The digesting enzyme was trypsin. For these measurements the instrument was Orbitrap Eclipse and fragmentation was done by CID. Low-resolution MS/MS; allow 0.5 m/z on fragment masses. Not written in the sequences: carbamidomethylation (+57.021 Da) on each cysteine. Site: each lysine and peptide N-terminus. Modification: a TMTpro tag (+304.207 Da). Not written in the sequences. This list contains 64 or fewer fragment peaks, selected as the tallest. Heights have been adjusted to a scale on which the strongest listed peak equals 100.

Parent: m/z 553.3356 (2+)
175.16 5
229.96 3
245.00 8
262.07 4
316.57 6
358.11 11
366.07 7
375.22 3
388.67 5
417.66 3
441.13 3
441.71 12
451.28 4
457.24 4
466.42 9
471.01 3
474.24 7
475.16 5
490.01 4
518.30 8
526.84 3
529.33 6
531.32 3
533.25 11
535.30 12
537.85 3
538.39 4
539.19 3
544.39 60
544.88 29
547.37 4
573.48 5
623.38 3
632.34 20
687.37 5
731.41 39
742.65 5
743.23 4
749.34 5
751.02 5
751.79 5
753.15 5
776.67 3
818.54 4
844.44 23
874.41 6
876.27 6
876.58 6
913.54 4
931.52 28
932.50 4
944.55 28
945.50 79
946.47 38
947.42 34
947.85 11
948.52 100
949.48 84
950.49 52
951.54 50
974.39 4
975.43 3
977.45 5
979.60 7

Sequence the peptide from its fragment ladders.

The precursor at m/z 553.3356 with charge 2+ has a neutral mass of 1104.657 Da.

y series, read from the C-terminus, starting from water plus a proton (19.018):
y1 175.16: +156.14 = R
y2 262.07: +86.91 = S
y3 375.22: +113.15 = L/I
y4 474.24: +99.02 = V
y5 573.48: +99.24 = V
y6 687.37: +113.89 = N
From: last y ion; to: whole peptide (MH+); difference: 418.29 = N with the terminal +304.21

b series from the N-terminal end, starting value H+ (1.007):
b2 533.25: +532.24 = a gap consistent with D + L/I, or E + V, or M + P, or N + N, after taking off the terminal +304.21
b3 632.34: +99.09 = V
b4 731.41: +99.07 = V
b5 844.44: +113.03 = L/I
b6 931.52: +87.08 = S
How far from the last b ion to MH+ minus water? 156.13 = R

With a calculated mass of 1104.658 Da, NNVVLSR is the matched peptide. The ladders do not distinguish L from I.

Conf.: confident, 99%
Peak identities: 544.39 (prec-H2O++) | 731.41 (b4) | 931.52 (b6) | 844.44 (b5) | 632.34 (b3) | 533.25 (b2) | 358.11 (y3-NH3) | 245.00 (y2-NH3) | 474.24 (y4) | 687.37 (y6) | 175.16 (y1) | 573.48 (y5) | 913.54 (b6-H2O) | 932.50 (b6 isotope) | 457.24 (y4-NH3) | 262.07 (y2) | 375.22 (y3)